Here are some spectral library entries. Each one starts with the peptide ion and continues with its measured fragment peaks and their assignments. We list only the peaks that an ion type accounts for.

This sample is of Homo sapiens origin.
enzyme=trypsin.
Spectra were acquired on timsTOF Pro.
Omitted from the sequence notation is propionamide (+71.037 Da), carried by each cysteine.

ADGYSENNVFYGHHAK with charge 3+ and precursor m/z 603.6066
355.21: 16% (y3)
430.21: 9% (y7++)
549.29: 55% (y5)
593.79: 28% (y10++)
649.31: 13% (y11-H2O++)
701.83: 54% (y12++)
712.35: 100% (y6)
811.87: 29% (y14++)
833.31: 11% (b8-H2O)
859.42: 85% (y7)
860.39: 9% (y15-H2O++)
869.39: 15% (y15++)
950.38: 10% (b9)
958.48: 28% (y8)
1169.55: 10% (y10-NH3)
1186.58: 9% (y10)
Chance of being right: 0.99

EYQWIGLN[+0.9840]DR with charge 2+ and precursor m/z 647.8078
275.10: 8% (b2-H2O)
290.15: 25% (y2)
292.13: 11% (internal YQ)
401.17: 3% (internal GLN[+0.9840]D)
403.16: 20% (b3-H2O)
405.18: 12% (y3)
421.17: 20% (b3)
478.21: 3% (internal YQW)
492.75: 5% (y8-H2O++)
518.26: 11% (y4)
575.28: 100% (y5)
589.24: 12% (b4-H2O)
607.25: 15% (b4)
688.36: 58% (y6)
874.44: 52% (y7)
984.49: 2% (y8-H2O)
985.48: 5% (y8-NH3)
1002.50: 12% (y8)
Chance of being right: 0.99

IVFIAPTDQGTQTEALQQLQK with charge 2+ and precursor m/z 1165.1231
213.16: 9% (b2)
360.23: 60% (b3)
431.26: 49% (internal VFIA)
445.32: 17% (a4)
473.31: 26% (b4)
516.36: 25% (a5)
544.35: 100% (b5)
644.37: 52% (y5)
757.46: 8% (y6)
828.49: 10% (y7)
893.46: 35% (y16++)
920.46: 6% (y17-NH3++)
928.96: 22% (y17++)
985.54: 5% (b9)
1050.04: 6% (y19-H2O++)
1058.59: 7% (y9)
1059.05: 8% (y19++)
1143.60: 5% (b11)
1156.12: 5% (p-H2O++)
1156.61: 18% (p-NH3++)
1271.67: 6% (b12)
1344.71: 6% (y12)
Chance of being right: 0.99

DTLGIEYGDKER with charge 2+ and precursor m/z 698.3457
217.08: 3% (b2)
300.16: 3% (internal GIE)
304.16: 4% (y2)
312.16: 22% (b3-H2O)
330.17: 7% (b3)
369.18: 12% (b4-H2O)
384.19: 4% (y6++)
387.19: 38% (b4)
413.24: 2% (internal LGIE)
414.25: 3% (y3-H2O)
415.24: 3% (y3-NH3)
432.26: 26% (y3)
439.70: 6% (y7-H2O++)
448.71: 8% (y7++)
472.28: 10% (a5)
482.26: 5% (b5-H2O)
500.27: 10% (b5)
505.25: 8% (y8++)
530.26: 3% (y4-NH3)
533.77: 23% (y9++)
547.28: 4% (y4)
587.28: 5% (y5-NH3)
590.31: 24% (y10++)
590.81: 27% (y10++ isotope)
604.31: 47% (y5)
611.31: 5% (b6-H2O)
629.32: 5% (b6)
640.83: 14% (y11++)
689.33: 8% (p-H2O++)
750.34: 7% (y6-NH3)
767.37: 80% (y6)
774.38: 2% (b7-H2O)
878.40: 11% (y7-H2O)
879.39: 11% (y7-NH3)
896.41: 100% (y7)
1009.49: 30% (y8)
1049.50: 5% (y9-NH3)
1066.52: 71% (y9)
1179.60: 11% (y10)
Chance of being right: 0.99